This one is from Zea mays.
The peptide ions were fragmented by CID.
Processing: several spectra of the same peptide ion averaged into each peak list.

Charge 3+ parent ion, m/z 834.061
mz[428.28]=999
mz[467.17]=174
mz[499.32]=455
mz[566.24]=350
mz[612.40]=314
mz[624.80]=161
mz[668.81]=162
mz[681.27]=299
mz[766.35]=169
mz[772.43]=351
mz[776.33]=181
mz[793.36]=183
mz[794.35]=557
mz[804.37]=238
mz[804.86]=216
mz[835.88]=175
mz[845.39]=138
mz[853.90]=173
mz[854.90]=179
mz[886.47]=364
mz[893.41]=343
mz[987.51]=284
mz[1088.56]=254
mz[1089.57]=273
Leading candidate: YTSDVN[Deamidated]IVSNASC[Carbamidomethyl]TTNC[Carbamidomethyl]LAPLAK
ID confidence: 98%
Molecular formula: C104H170N28O39S2 | Order not shown by the fragments: Y1-D4, S9-S12, P20-K23
Peak annotations: y4 428.28, y5 499.32, y6 612.40, y7 772.43, y8 886.47, y9 987.51, y10 1088.56, y11++ 624.80, y15++ 804.37, y16++ 853.90, b4 467.17, b5 566.24, b6 681.27, b7 794.35, b8 893.41, y16-NH3++ 845.39, b7-H2O 776.33, a7 766.35, y15++ isotope 804.86, y10 isotope 1089.57